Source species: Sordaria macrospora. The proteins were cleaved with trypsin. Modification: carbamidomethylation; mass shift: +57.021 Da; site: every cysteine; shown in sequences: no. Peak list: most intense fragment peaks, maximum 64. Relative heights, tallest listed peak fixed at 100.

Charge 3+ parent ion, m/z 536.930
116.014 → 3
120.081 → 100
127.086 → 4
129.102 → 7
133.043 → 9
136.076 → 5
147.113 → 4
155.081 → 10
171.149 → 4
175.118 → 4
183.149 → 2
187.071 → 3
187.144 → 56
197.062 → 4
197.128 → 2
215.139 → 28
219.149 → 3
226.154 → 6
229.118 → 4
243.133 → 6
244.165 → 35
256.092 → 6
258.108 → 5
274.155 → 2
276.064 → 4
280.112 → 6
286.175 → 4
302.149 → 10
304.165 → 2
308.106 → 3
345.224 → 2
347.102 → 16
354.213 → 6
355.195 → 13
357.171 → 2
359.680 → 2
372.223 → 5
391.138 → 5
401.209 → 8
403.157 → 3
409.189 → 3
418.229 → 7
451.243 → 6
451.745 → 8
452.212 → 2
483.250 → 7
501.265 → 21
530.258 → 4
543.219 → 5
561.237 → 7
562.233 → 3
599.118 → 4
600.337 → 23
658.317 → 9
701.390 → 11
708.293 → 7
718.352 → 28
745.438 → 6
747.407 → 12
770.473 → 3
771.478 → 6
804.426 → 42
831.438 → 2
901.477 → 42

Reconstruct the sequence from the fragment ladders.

For the precursor at m/z 536.930 in charge state 3+, the neutral mass is 1607.768 Da.

Beginning at water plus a proton (19.018), read the y ions from the C-terminus:
y1 147.113: +128.095 = K
y2 244.165: +97.052 = P
y3 372.223: +128.058 = Q
y4 501.265: +129.042 = E
y5 600.337: +99.072 = V
y6 747.407: +147.070 = F
y7 804.426: +57.019 = G
y8 901.477: +97.051 = P
From the last y ion up to MH+: 707.30 = an unresolved gap

Here is the b series, read from the N-terminus and starting from a proton (1.007):
b2 215.139: +214.132 = a gap, perhaps L/I + T
b3 286.175: +71.036 = A
b4 401.209: +115.034 = D
b5 561.237: +160.028 = C(+57.02)
b6 708.293: +147.056 = F

So far the sequence reads [214.132]ADCFPGFVEQPK, with masses in place of the unread parts.

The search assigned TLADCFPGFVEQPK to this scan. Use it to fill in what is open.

214.132 Da is TL, whose residues add up to 214.132.
Calculated mass 1607.765 Da; observed 1607.768 Da.

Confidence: 99%
Peak identities: 147.11 y(1) | 244.17 y(2) | 372.22 y(3) | 501.27 y(4) | 600.34 y(5) | 747.41 y(6) | 804.43 y(7) | 901.48 y(8) | 451.24 y(8)++ | 215.14 b(2) | 286.18 b(3) | 401.21 b(4) | 561.24 b(5) | 708.29 b(6) | 129.10 y(1)-H2O | 226.15 y(2)-H2O | 354.21 y(3)-H2O | 355.20 y(3)-NH3 | 483.25 y(4)-H2O | 197.13 b(2)-H2O | 543.22 b(5)-H2O | 187.14 a(2) | 127.09 PG-CO internal | 155.08 PG internal | 187.07 AD internal | 229.12 VE internal | 258.11 EQ internal | 276.06 DC internal | 280.11 CF-CO internal | 302.15 FPG internal | 304.17 GFV internal | 308.11 CF internal | 347.10 ADC internal | 530.26 PGFVE internal | 658.32 PGFVEQ internal | 120.08 imm F | 133.04 imm C(cam)